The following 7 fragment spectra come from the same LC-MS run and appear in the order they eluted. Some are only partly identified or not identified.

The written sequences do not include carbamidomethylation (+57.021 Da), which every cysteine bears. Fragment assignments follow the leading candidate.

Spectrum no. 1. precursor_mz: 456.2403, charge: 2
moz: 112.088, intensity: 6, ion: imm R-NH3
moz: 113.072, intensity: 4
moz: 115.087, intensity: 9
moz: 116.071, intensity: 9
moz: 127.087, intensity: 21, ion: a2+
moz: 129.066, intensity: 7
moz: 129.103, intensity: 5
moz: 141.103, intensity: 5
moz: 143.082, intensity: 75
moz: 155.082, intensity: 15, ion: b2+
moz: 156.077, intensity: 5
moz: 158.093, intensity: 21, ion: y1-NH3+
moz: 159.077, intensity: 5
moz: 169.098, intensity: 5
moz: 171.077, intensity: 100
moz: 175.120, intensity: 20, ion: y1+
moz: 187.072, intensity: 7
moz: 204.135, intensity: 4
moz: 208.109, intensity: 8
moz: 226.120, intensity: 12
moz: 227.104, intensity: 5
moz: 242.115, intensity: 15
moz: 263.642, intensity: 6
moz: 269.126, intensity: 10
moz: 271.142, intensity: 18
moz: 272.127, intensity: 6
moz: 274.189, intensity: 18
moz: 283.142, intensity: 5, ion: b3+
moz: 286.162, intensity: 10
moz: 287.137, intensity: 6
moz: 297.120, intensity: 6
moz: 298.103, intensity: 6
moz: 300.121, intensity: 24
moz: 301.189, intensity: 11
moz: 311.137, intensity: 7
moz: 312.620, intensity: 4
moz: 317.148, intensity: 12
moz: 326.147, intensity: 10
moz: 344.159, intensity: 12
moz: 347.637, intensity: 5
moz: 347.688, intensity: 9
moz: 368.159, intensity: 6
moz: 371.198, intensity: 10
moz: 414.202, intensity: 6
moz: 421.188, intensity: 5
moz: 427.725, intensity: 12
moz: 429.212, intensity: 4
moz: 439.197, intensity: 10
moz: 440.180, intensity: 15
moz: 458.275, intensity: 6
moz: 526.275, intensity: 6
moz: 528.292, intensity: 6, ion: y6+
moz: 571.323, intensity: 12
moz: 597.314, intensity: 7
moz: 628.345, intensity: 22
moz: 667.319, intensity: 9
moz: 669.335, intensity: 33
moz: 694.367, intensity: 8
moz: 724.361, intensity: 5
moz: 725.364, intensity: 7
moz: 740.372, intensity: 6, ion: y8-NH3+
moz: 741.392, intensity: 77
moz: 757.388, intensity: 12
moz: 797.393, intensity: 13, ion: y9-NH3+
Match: PGQTGPAGAR
Match probability: 0.65

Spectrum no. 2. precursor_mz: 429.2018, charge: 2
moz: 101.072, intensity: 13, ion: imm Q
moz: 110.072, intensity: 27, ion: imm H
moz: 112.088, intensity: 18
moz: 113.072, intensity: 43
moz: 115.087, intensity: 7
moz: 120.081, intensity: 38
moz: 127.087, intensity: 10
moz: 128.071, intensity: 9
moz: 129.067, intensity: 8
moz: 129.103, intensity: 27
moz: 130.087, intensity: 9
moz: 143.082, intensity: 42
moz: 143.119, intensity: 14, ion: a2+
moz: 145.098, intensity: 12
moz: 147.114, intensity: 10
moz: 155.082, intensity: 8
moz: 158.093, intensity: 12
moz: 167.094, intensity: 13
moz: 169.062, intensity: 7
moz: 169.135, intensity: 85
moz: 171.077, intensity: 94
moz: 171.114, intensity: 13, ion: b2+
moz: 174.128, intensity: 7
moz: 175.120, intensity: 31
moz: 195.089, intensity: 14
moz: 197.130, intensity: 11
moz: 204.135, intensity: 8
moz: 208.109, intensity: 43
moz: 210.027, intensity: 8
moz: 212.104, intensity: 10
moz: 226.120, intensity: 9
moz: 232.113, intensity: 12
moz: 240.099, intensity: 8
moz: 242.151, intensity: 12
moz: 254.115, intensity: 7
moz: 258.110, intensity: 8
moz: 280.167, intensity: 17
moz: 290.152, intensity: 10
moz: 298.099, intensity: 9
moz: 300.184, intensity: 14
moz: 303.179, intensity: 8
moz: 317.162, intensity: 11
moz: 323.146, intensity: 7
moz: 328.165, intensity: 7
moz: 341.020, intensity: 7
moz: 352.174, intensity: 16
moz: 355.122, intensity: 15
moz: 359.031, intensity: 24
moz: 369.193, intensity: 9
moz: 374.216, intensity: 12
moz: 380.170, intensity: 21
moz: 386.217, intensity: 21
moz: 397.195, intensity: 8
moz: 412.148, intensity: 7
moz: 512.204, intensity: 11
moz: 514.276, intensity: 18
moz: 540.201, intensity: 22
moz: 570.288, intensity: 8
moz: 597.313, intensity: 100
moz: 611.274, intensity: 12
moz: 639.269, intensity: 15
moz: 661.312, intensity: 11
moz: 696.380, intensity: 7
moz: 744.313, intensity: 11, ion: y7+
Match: IGQGHCVS
Match probability: 0.30

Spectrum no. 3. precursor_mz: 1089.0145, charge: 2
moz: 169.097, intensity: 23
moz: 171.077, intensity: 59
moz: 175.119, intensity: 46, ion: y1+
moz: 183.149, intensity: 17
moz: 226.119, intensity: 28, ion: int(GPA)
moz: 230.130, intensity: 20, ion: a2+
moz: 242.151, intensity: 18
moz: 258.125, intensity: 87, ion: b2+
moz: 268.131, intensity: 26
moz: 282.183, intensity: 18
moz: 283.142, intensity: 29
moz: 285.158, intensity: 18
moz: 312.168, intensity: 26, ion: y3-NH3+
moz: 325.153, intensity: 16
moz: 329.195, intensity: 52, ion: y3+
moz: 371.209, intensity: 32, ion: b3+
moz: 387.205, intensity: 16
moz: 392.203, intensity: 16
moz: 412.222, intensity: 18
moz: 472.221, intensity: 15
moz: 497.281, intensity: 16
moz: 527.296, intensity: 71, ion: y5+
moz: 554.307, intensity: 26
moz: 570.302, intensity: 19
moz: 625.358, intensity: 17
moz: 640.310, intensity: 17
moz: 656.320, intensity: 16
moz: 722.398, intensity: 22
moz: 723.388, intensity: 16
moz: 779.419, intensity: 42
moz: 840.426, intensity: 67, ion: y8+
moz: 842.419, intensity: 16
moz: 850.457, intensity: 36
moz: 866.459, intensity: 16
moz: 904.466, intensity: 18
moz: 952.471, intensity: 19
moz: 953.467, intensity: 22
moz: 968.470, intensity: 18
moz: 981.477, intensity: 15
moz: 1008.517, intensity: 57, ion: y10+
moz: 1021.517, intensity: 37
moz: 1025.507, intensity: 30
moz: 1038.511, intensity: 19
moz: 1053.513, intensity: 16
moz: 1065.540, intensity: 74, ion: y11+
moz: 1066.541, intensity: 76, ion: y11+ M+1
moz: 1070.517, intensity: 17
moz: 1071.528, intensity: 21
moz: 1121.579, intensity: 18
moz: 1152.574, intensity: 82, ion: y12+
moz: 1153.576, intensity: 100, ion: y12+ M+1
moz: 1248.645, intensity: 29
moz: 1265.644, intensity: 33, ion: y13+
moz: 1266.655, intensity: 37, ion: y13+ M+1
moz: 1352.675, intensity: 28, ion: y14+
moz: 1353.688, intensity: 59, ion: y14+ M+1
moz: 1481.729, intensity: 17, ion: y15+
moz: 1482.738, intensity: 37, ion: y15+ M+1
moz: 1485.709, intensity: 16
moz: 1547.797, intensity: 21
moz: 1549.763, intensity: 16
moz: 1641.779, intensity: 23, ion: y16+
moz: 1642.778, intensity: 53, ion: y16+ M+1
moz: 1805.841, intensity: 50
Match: AWIYCESLSGPAPSEPTPGR at M+2
Match probability: 0.99

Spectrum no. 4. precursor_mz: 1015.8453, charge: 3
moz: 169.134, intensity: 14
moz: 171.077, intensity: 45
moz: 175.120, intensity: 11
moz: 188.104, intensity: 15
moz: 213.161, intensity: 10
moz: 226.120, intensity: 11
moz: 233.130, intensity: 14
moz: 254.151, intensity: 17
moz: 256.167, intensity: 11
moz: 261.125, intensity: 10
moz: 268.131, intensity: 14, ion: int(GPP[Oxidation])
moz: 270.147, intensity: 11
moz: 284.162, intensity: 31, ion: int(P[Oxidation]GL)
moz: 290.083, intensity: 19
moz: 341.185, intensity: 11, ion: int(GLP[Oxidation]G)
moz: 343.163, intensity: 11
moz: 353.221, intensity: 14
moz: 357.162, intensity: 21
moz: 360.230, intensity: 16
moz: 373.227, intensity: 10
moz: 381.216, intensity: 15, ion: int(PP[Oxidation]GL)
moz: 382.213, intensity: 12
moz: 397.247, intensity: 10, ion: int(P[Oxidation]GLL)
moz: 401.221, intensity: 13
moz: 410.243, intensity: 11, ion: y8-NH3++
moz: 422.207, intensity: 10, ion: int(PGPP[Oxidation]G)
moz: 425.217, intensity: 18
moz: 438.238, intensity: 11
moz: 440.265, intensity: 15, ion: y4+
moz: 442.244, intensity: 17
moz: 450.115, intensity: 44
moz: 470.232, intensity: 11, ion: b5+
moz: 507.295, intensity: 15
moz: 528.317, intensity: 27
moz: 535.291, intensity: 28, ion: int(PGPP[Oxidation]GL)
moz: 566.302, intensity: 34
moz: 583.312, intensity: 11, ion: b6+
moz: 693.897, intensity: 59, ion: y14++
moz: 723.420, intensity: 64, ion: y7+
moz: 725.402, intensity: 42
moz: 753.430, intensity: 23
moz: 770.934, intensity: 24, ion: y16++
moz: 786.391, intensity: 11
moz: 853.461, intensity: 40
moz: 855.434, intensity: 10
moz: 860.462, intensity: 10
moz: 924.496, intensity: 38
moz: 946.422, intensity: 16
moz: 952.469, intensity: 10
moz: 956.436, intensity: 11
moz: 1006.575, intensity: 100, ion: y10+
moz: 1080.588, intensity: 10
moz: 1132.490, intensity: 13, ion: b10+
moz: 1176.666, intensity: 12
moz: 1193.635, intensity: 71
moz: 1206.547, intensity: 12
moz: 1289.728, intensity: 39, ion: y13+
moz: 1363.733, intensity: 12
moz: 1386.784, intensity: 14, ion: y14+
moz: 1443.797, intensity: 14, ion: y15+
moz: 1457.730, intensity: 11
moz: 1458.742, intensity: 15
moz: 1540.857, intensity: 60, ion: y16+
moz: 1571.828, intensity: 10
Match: GEP[Oxidation]GLLCTQCPYIPGPP[Oxidation]GLP[Oxidation]GLP[Oxidation]GLHGVK
Match probability: 0.35

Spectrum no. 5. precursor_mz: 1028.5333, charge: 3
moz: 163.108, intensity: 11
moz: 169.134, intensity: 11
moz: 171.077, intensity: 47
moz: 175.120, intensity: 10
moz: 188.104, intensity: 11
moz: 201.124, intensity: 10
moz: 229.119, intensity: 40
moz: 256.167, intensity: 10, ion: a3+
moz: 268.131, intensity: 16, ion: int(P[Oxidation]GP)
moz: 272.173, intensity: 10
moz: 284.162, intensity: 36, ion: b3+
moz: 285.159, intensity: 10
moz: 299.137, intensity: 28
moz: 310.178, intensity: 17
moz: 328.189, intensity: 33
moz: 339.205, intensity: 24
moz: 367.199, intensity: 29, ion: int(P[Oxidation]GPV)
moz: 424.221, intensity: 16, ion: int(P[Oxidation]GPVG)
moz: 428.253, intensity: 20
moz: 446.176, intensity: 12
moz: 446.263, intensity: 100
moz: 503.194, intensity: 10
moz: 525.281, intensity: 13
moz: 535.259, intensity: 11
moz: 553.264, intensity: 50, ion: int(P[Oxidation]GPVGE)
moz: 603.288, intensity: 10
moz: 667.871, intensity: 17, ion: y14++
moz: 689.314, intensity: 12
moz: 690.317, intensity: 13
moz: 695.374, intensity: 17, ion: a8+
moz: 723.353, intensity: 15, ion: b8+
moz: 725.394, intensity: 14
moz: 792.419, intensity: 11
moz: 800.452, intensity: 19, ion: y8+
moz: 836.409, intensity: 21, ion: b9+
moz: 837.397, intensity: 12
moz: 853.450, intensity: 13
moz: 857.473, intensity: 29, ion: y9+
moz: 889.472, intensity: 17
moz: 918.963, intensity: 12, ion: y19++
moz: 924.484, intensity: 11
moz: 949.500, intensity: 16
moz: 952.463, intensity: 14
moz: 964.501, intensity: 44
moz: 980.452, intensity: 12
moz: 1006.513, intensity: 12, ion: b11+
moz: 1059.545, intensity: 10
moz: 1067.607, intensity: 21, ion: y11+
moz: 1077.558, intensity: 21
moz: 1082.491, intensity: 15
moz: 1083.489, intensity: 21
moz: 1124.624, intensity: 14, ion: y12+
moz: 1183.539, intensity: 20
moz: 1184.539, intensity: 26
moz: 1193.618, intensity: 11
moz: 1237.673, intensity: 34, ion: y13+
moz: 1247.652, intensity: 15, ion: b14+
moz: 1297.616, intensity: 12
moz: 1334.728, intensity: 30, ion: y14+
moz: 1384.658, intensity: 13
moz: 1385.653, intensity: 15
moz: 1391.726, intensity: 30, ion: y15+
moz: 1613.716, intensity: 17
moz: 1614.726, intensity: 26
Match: GIP[Oxidation]GPVGEP[Oxidation]GLLGAP[Oxidation]GQM[Oxidation]GPP[Oxidation]GPLGP[Oxidation]SGLP[Oxidation]GLK
Match probability: 0.35

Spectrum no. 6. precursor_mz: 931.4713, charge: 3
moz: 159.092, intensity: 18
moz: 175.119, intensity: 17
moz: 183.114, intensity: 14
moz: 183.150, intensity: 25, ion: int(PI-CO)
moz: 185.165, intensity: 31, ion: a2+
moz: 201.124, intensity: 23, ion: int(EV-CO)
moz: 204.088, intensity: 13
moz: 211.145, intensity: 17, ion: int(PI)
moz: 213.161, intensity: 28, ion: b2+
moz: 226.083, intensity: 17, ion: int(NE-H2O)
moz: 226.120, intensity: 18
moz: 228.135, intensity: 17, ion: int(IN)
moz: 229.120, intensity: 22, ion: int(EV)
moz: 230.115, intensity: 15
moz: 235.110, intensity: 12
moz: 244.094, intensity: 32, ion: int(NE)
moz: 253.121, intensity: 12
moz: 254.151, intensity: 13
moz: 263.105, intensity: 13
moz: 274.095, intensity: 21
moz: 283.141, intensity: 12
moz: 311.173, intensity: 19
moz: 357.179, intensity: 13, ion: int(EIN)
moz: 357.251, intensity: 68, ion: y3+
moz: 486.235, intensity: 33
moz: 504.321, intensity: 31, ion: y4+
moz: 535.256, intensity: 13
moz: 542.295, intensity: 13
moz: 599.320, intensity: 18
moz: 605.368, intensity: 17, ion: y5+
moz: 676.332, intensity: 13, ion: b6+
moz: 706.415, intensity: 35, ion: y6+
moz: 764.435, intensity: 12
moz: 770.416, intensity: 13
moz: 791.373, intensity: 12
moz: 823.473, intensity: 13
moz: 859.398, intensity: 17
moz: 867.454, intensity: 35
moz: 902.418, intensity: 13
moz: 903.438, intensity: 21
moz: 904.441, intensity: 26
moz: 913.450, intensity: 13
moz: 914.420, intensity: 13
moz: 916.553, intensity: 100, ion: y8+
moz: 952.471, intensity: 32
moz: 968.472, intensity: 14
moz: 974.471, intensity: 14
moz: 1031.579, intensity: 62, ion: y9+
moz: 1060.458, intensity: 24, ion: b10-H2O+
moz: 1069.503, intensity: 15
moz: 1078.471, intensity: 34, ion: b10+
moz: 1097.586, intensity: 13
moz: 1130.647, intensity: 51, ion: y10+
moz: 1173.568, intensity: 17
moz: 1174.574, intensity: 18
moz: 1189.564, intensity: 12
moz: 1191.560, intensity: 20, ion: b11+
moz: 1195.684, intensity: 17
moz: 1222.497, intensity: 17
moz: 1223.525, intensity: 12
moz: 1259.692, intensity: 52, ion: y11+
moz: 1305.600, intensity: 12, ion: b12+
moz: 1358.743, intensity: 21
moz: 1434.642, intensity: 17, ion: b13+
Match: IVYN[Deamidated]NADGTEINEVEVDPITTFPLK
Match probability: 0.55
Close rivals: IVYNN[Deamidated]ADGTEINEVEVDPITTFPLK (confidence 0.40)
The fragments leave the site open.

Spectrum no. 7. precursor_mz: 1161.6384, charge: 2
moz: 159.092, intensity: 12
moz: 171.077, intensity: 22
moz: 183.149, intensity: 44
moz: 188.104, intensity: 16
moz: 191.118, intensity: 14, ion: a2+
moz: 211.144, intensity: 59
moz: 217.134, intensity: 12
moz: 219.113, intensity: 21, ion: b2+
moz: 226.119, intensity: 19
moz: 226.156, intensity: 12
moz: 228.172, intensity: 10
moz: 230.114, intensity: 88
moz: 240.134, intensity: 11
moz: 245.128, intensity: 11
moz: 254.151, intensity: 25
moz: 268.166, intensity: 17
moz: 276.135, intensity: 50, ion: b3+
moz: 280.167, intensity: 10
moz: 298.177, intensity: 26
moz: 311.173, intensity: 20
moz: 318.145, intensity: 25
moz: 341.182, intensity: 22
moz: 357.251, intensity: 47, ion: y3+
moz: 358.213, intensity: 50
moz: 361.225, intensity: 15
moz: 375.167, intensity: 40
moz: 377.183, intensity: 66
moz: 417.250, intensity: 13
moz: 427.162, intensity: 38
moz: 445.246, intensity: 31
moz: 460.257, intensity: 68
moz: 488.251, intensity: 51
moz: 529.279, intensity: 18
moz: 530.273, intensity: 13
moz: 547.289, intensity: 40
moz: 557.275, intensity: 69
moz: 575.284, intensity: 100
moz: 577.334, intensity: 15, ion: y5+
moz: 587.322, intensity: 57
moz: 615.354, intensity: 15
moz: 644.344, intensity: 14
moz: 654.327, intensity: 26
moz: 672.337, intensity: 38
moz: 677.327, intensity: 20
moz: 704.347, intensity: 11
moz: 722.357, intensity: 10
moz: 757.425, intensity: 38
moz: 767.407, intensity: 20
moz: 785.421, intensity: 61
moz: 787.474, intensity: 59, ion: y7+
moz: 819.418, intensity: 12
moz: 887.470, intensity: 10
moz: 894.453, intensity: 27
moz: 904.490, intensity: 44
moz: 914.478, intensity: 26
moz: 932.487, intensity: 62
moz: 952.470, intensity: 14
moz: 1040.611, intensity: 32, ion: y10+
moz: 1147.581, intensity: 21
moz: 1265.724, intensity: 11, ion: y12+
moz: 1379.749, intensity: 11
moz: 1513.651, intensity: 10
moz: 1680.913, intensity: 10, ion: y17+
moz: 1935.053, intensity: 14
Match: FAGIPGVGPFGGPQPGVPLGYPIK
Match probability: 0.90

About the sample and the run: Derived from Homo sapiens. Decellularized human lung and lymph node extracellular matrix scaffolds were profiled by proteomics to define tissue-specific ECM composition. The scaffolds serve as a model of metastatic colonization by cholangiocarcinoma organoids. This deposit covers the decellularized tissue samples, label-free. Sample details: material: decellularized lung tissue. Digest: trypsin. The peptide ions were fragmented by HCD; the mass spectrometer was Orbitrap Fusion Lumos.